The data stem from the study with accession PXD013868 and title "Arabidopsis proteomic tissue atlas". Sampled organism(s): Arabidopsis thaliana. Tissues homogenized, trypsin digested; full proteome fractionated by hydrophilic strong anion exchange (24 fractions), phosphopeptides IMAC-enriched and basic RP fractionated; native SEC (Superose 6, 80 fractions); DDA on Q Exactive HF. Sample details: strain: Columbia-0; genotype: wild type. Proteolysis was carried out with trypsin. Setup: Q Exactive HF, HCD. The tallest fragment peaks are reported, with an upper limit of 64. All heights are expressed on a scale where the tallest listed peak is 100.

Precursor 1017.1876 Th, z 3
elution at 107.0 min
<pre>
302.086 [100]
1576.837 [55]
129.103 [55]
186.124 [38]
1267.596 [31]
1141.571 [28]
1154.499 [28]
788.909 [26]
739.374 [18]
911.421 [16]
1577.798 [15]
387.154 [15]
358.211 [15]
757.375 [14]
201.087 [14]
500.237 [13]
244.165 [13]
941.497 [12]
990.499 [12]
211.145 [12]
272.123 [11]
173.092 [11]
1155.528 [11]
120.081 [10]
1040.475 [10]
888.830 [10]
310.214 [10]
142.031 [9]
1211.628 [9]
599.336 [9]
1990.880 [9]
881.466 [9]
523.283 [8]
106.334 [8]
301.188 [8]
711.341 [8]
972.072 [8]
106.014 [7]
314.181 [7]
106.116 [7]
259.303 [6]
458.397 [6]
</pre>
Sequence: AEADLKEAIEAFGKPLVLNEGDGAFYGPK, 99%
Molecular formula: C139H213N33O44; Theoretical neutral mass: 3048.5444 Da; Precursor error: -1.1 ppm; Bonds covered: 18 of 28; Observed mass: 3048.541 Da; Order not shown by the fragments: A1-E2, A8-I9, G13-K14, P15-V17, G21-D22, G23-Y26, P28-K29
Fragment matches:
120.081 imm F
129.103 y(1)-H2O
173.092 a(2)
186.124 int(GK)
201.087 b(2)
211.145 int(PL)
244.165 y(2)
272.123 b(3)
301.188 y(3)
310.214 int(PLV)
387.154 b(4)
500.237 b(5)
739.374 y(7)
757.375 b(7)
788.909 y(15)^2
881.466 y(17)^2
911.421 y(9)
941.497 b(9)
990.499 y(19)^2
1040.475 y(10)
1141.571 b(11)
1154.499 y(11)
1211.628 y(23)^2
1267.596 y(12)